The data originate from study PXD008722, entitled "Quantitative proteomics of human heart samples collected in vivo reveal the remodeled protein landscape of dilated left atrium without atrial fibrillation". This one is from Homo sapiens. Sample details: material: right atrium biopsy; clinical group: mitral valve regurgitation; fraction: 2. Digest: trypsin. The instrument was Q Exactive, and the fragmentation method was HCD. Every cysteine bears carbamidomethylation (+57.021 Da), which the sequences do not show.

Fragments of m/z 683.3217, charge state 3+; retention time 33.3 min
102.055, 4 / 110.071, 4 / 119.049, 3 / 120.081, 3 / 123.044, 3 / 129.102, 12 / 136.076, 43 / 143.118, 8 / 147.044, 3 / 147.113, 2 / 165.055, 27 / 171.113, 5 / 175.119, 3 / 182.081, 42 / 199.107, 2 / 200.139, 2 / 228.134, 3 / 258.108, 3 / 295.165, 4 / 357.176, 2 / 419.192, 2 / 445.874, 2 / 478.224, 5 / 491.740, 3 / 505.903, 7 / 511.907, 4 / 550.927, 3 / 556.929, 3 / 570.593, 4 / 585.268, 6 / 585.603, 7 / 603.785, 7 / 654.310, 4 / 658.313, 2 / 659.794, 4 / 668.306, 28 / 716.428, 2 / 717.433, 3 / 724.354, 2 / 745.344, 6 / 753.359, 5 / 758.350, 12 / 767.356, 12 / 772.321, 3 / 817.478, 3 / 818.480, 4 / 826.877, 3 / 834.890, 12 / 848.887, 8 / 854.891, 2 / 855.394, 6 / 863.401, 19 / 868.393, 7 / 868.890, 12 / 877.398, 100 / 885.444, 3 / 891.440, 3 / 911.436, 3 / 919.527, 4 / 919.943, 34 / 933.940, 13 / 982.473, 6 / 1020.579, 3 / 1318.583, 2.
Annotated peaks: {"imm(E)": 102.055, "imm(H)": 110.071, "imm(Y)": 136.076, "internal-GI-CO": 143.118, "internal-GI": 171.113, "y1": 182.081, "internal-PT": 199.107, "y2": 295.165, "internal-PTYG": 419.192, "b7++": 491.740, "b9++": 603.785, "b10-NH3++": 659.794, "b10++": 668.306, "b12-H2O++": 758.350, "b12++": 767.356, "b13++": 848.887, "b14-H2O++": 868.393, "b14-NH3++": 868.890, "b14++": 877.398, "b15++": 933.940, "b7": 982.473, "b10-NH3": 1318.583}
Best candidate: YLDRYRDSHEPTYGIY
ID confidence: 90%
Other possibilities: -
Share of listed intensity explained: 58%
Source protein: Large ribosomal subunit protein mL38 (MRPL38, Q96DV4)
Residues: 365-380
Neutral mass: 2046.943 Da
Stretches of unproven order: Y1-D7, S8-H9, P11-T12